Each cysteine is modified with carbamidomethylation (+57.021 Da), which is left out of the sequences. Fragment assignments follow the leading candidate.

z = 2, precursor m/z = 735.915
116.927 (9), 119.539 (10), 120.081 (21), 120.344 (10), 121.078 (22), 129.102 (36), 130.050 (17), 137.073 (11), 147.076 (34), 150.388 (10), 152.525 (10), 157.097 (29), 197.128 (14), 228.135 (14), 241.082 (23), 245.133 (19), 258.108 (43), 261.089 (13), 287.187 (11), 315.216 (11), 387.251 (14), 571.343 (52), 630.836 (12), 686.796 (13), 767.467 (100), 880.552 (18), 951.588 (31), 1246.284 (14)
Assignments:
767.467	y7
571.343	y5
129.102	a2
951.588	y9
157.097	b2
120.081	imm. F
880.552	y8
197.128	int PV
Rank 1: GVESFAIPVPVVEK
Certainty: good, 90%
Alternative assignments: -
Modified residues: none
Cleavages seen: 5 of 13
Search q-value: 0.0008
Organism: Physcomitrium patens
Order taken from the database: G1-V2, E3-F5, P8-V9, P10-K14

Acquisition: Organism: Physcomitrium patens. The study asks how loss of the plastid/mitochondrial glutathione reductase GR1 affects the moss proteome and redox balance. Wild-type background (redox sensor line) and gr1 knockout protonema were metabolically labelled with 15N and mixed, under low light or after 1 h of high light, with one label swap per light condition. Sample conditions: material: protonema; treatment: low light; mixed genotypes: wild type background (plastid roGFP2 sensor line) and gr1 knockout. Digest: trypsin. The measurements used Q Exactive as the mass spectrometer and HCD for fragmentation.